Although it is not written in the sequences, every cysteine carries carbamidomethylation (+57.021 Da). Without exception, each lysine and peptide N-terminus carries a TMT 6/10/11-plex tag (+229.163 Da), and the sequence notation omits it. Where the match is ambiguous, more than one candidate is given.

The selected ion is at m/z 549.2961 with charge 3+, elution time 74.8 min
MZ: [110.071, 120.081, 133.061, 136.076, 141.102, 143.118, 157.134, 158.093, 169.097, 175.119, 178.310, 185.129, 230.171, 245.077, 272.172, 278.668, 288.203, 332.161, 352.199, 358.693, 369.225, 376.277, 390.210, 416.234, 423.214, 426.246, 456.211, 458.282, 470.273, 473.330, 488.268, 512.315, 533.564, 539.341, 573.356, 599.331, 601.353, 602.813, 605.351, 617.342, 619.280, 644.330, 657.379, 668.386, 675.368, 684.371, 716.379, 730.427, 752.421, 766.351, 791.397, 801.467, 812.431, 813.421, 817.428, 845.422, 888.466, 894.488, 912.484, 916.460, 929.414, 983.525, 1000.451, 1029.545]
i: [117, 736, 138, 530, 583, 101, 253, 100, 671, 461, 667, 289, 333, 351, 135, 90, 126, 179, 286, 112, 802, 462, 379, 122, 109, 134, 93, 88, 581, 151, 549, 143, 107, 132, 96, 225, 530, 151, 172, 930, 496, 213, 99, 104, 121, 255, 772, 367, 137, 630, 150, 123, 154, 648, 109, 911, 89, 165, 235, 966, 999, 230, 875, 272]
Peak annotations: 175.119 (y_1), 272.172 (y_2), 369.225 (y_3), 470.273 (y_4), 617.342 (y_5), 730.427 (y_6), 801.467 (y_7), 488.268 (b_3), 601.353 (b_4), 716.379 (b_5), 845.422 (b_6), 916.460 (b_7), 1029.545 (b_8), 158.093 (y_1-NH3), 352.199 (y_3-NH3), 599.331 (y_5-H2O), 573.356 (a_4), 817.428 (a_6), 888.466 (a_7), 157.134 (int. AL-CO), 185.129 (int. AL), 245.077 (int. DE), 120.081 (immonium F), 230.171 (intact tag)
Proposed peptide: SNGIDEALFTPPR
Posterior probability: 0.99
Other contenders: n/a
Elemental formula: C70[13C]4H117N18[15N]O23
Calculated monoisotopic mass: 1644.8674 Da
Error: -0.6 ppm
Matched intensity: 48%
Source protein: 12-oxophytodienoate reductase 1 (OPR1, Q8LAH7)
Taxon: Arabidopsis thaliana
Order not shown by the fragments: S1-G3

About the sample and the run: This one is from Arabidopsis thaliana. The sample: strain: Col-4; material: seedlings; genotype: wild type; medium: half-strength Murashige and Skoog, 1% sucrose, agar; fraction: 5. Protease used: trypsin. Run on Orbitrap Fusion Lumos, fragmented with HCD.